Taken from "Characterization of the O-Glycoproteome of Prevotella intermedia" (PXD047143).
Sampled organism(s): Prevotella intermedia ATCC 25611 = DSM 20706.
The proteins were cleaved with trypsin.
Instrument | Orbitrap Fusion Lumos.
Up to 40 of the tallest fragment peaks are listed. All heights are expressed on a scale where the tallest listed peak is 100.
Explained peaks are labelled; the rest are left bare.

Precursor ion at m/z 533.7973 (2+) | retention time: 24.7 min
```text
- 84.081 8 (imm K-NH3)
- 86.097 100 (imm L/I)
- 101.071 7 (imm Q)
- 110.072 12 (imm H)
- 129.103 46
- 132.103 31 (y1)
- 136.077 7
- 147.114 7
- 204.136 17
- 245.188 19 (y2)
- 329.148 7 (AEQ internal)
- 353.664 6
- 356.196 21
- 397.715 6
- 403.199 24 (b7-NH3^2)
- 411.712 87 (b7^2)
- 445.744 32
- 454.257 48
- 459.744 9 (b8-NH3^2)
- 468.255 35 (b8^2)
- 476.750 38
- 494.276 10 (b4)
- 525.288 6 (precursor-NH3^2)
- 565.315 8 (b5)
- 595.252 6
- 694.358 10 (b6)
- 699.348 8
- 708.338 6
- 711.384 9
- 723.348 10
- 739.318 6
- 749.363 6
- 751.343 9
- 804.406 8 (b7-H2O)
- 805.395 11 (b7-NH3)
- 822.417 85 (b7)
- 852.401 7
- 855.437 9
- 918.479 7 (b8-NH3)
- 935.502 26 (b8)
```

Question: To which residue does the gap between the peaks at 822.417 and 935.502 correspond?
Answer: For a gap of 113.085, the match is leucine or isoleucine (L/I), with residue mass 113.084.

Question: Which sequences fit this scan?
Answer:
- VKEHAEQIL	high, 98%

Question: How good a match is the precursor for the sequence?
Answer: Against the calculated m/z of 533.7982, the error is -1.7 ppm.

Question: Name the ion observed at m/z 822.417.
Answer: That's b7 at m/z 822.417, in other words the first 7 residues (VKEHAEQ), charge 1+.

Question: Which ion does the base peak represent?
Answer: The ion at m/z 86.097 is imm L/I, corresponding to the immonium ion of leucine or isoleucine.